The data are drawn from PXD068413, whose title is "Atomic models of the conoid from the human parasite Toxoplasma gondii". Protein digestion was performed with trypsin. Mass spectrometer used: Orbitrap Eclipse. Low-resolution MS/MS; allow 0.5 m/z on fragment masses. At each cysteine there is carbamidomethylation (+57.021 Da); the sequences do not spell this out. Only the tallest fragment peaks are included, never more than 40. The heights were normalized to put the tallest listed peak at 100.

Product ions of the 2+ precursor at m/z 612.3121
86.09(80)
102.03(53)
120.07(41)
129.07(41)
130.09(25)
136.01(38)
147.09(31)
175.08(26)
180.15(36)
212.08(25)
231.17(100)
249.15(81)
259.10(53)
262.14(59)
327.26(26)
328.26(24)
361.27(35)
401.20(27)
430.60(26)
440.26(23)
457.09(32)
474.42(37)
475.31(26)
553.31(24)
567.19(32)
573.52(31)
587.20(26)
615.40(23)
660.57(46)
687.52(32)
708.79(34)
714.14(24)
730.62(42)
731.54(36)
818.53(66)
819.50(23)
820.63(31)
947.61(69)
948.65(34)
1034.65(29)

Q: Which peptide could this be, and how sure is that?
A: EFESASVLVDK (prob. 0.99)

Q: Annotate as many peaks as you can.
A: {"imm(L/I)": 86.09, "a1": 102.03, "imm(F)": 120.07, "y1": 147.09, "a2": 249.15, "y2": 262.14, "y3": 361.27, "y4": 474.42, "y5": 573.52, "y6": 660.57, "y7": 731.54, "y8": 818.53, "y8 isotope": 819.50, "y9": 947.61, "y9 isotope": 948.65}

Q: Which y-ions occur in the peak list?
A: y1, y2, y3, y4, y5, y6, y7, y8 and y9.